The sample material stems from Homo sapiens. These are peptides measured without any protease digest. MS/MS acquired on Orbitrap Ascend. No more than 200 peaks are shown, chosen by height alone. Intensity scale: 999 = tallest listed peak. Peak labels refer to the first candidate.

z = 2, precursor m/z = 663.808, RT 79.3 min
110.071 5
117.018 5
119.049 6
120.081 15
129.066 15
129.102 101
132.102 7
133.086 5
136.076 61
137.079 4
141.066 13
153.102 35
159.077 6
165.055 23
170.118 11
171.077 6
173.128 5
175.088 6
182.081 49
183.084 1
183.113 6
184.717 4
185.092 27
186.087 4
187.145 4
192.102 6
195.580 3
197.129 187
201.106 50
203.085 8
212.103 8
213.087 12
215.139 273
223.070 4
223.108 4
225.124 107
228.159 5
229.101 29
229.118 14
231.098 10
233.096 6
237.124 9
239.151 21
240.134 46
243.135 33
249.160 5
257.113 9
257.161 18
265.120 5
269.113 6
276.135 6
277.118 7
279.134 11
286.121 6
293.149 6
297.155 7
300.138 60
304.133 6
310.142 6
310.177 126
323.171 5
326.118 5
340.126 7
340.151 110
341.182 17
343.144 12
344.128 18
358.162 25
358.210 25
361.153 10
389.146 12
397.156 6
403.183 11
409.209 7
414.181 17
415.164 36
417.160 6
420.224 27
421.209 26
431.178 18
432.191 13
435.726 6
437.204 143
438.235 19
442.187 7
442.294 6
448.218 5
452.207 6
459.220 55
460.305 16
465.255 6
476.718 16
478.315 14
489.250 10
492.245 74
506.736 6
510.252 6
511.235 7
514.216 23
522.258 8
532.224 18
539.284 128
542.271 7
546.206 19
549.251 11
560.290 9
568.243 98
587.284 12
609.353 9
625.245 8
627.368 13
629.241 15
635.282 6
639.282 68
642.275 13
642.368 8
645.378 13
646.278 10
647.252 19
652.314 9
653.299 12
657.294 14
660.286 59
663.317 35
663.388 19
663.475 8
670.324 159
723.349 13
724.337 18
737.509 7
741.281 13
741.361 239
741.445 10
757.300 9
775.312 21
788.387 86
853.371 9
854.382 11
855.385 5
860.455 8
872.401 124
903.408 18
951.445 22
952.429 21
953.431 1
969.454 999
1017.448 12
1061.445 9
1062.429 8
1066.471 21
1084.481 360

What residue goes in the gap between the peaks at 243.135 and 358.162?
The peaks are 115.027 apart, matching aspartate (D) with residue mass 115.027.

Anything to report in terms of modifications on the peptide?
No.

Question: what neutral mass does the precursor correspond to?
1325.601 Da [(m/z − 1.00728) × 2].

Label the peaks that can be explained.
[(136.076, "Imm-Y"), (137.079, "Imm-Y 13C"), (175.088, "internal MA-28"), (182.081, "y1"), (183.084, "y1 13C"), (185.092, "internal DP-28"), (201.106, "internal PM-28"), (203.085, "internal MA"), (213.087, "internal DP"), (215.139, "a2"), (225.124, "b2-18"), (229.101, "internal PM"), (229.118, "internal LD"), (233.096, "internal MT"), (243.135, "b2"), (257.161, "internal QK"), (286.121, "internal AMT-18"), (293.149, "y2-17"), (300.138, "internal PMA"), (304.133, "internal AMT"), (310.177, "y2"), (340.151, "b3-18"), (343.144, "internal MTQ-18"), (344.128, "internal DPM"), (358.162, "b3"), (358.210, "internal TQK"), (361.153, "internal MTQ"), (415.164, "internal DPMA"), (420.224, "y3-18"), (421.209, "y3-17"), (431.178, "internal PMAM"), (432.191, "internal AMTQ"), (437.204, "b4-18"), (438.235, "y3"), (476.718, "y8-17(2+)"), (489.250, "internal MTQK"), (522.258, "y4-17"), (532.224, "internal PMAMT"), (539.284, "y4"), (568.243, "b5-18"), (639.282, "b6-18"), (652.314, "y5-18"), (653.299, "y5-17"), (657.294, "b6"), (660.286, "internal PMAMTQ"), (670.324, "y5"), (723.349, "y6-18"), (724.337, "y6-17"), (741.361, "y6"), (872.401, "y7"), (951.445, "y8-18"), (952.429, "y8-17"), (953.431, "y8-17 13C"), (969.454, "y8"), (1017.448, "b9"), (1066.471, "y9-18"), (1084.481, "y9")]

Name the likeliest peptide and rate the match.
ELDPMAMTQKY, near certain